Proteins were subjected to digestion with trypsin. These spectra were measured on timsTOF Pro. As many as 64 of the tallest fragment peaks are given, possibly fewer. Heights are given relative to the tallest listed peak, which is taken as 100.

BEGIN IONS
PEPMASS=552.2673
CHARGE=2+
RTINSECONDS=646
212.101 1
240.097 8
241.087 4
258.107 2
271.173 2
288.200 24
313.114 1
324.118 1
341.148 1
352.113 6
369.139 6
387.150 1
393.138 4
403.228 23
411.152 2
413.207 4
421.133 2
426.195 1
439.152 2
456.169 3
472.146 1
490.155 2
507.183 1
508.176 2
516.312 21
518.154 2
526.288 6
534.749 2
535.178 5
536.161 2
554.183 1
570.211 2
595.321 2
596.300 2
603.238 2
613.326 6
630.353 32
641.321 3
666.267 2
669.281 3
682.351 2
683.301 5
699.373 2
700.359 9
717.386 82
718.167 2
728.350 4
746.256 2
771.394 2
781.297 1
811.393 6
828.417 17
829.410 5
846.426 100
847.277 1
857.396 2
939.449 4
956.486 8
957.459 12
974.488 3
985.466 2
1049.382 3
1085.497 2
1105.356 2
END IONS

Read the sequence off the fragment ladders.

The precursor has m/z 552.2673 and charge 2+, which gives a neutral mass of 1102.520 Da.

y ladder (C-terminus first), start = water + proton (19.018):
y2 288.200: +269.182 = possibly L/I + R
y3 403.228: +115.028 = D
y4 516.312: +113.084 = L/I
y5 630.353: +114.041 = N
y6 717.386: +87.033 = S
y7 846.426: +129.040 = E
y8 974.488: +128.062 = Q
What is left from the last y ion to MH+: 129.04 = E

b series, read from the N-terminus, beginning at a proton (1.007):
b2 258.107: +257.100 = possibly A + W, or C(+57.02) + P, or E + Q
b3 387.150: +129.043 = E

Putting the steps together: EQESNLD<gap 269.182>. This is not a full sequence. Each L may be isoleucine.

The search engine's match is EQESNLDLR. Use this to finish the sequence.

LR weighs 269.185, for the gap of 269.182.
Peptide mass: 1102.525 Da (calculated).

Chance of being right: 99%
Peak assignments: 846.43 -> y7, 717.39 -> y6, 630.35 -> y5, 288.20 -> y2, 403.23 -> y3, 516.31 -> y4, 828.42 -> y7-H2O, 957.46 -> y8-NH3, 700.36 -> y6-NH3, 240.10 -> b2-H2O, 613.33 -> y5-NH3, 369.14 -> b3-H2O, 683.30 -> b6-H2O, 974.49 -> y8, 456.17 -> b4-H2O, 258.11 -> b2, 699.37 -> y6-H2O, 570.21 -> b5-H2O, 271.17 -> y2-NH3, 387.15 -> b3